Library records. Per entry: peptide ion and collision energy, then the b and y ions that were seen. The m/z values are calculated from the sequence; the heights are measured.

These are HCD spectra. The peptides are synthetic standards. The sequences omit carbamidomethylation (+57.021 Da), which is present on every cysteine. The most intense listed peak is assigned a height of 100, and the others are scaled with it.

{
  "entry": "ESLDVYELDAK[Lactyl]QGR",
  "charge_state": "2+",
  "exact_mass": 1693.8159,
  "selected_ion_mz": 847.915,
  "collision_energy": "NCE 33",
  "peaks": [[175.119, 10, "y1"], [217.082, 9, "b2"], [232.140, 7, "y2"], [330.166, 2, "b3"], [360.199, 9, "y3"], [445.193, 16, "b4"], [544.261, 5, "b5"], [560.315, 9, "y4"], [631.352, 37, "y5"], [707.325, 1, "b6"], [746.379, 32, "y6"], [836.367, 1, "b7"], [859.463, 37, "y7"], [988.506, 46, "y8"], [1151.569, 100, "y9"], [1250.638, 20, "y10"], [1365.664, 20, "y11"], [1478.749, 2, "y12"]]
}

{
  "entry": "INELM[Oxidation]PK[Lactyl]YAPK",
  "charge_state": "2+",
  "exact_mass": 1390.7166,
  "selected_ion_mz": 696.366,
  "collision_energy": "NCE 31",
  "peaks": [[147.113, 8, "y1"], [228.134, 27, "b2"], [244.166, 38, "y2"], [315.203, 15, "y3"], [357.177, 100, "b3"], [388.221, 3, "y6^2"], [461.739, 1, "y7^2"], [470.261, 7, "b4"], [478.266, 8, "y4"], [518.281, 1, "y8^2"], [582.802, 1, "y9^2"], [617.296, 3, "b5"], [639.824, 4, "y10^2"], [775.435, 57, "y6"], [914.465, 1, "b7"], [922.470, 15, "y7"], [1035.554, 15, "y8"], [1148.566, 28, "b9"], [1164.597, 8, "y9"], [1278.640, 3, "y10"]]
}

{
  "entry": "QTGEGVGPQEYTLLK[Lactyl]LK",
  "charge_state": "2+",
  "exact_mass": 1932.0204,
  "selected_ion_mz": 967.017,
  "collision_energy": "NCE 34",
  "peaks": [[147.113, 43, "y1"], [230.114, 37, "b2"], [260.197, 24, "y2"], [287.135, 13, "b3"], [416.178, 9, "b4"], [460.313, 76, "y3"], [473.199, 9, "b5"], [573.397, 40, "y4"], [681.387, 9, "y11^2"], [686.481, 31, "y5"], [787.529, 28, "y6"], [950.592, 39, "y7"], [1079.635, 32, "y8"], [1304.746, 38, "y10"], [1360.638, 9, "b13"], [1361.767, 100, "y11"], [1517.857, 25, "y13"]]
}

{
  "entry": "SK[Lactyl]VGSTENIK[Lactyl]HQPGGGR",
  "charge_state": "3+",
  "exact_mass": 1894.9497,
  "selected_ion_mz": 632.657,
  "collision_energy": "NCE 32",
  "peaks": [[175.119, 16, "y1"], [222.122, 1, "y5^2"], [232.140, 2, "y2"], [286.151, 3, "y6^2"], [288.155, 100, "b2"], [289.162, 16, "y3"], [346.183, 4, "y4"], [354.680, 2, "y7^2"], [387.224, 20, "b3"], [443.236, 63, "y5"], [444.245, 17, "b4"], [454.738, 2, "y8^2"], [511.281, 8, "y9^2"], [531.277, 2, "b5"], [568.302, 20, "y10^2"], [571.295, 17, "y6"], [663.338, 2, "b11^2"], [683.347, 13, "y12^2"], [708.354, 29, "y7"], [726.863, 11, "y13^2"], [727.368, 7, "b12^2"], [755.374, 78, "y14^2"], [761.368, 1, "b7"], [775.894, 1, "b13^2"], [804.405, 1, "b14^2"], [804.908, 82, "y15^2"], [904.966, 1, "y16^2"], [908.470, 15, "y8"], [988.495, 1, "b9"], [1021.554, 2, "y9"], [1135.597, 3, "y10"], [1188.611, 1, "b10"], [1264.639, 1, "y11"], [1453.728, 1, "b12"]]
}